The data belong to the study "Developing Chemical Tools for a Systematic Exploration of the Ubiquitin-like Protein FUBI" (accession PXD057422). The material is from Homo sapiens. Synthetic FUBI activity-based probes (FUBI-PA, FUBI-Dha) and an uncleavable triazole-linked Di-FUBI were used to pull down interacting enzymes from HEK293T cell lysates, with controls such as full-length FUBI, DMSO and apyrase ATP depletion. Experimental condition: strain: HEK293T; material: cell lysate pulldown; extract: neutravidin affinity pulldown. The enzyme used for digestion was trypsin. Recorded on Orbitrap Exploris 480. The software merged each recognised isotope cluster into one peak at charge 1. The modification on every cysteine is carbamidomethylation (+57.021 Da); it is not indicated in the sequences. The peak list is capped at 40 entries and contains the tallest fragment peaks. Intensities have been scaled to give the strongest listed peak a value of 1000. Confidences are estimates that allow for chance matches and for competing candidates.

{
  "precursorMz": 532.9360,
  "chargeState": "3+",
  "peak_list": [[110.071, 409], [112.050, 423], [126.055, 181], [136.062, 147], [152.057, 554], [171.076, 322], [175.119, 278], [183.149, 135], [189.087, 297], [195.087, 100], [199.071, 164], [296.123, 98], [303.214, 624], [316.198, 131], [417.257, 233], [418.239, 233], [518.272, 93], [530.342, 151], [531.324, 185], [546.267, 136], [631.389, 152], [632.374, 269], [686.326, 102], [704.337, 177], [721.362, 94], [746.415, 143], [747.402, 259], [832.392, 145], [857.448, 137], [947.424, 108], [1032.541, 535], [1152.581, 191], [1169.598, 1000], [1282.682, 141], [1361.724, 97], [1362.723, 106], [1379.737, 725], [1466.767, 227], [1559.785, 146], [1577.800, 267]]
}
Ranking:
  ESPLHGTQN(+0.98)TINKR via the M+1 peak [probable]
Mods: deamidation on N9 | Calculated mass: 1594.8063 Da | Bonds covered: 11 of 13 | Taxon: Gallus gallus | Neutral mass: 1595.786 Da (M+1 peak)
Marked peaks:
110.071  H immonium
175.119  y1
189.087  a2
195.087  internal-HG
199.071  b2-H2O
296.123  b3-H2O
303.214  y2
316.198  y5++
417.257  y3
530.342  y4
546.267  b5-H2O
631.389  y5
704.337  b7-H2O
746.415  y6
832.392  b8-H2O
857.448  y7-NH3
947.424  b9-H2O
1032.541  y9
1152.581  y10-NH3
1169.598  y10
1282.682  y11
1361.724  y12-H2O
1362.723  y12-NH3
1379.737  y12
1466.767  y13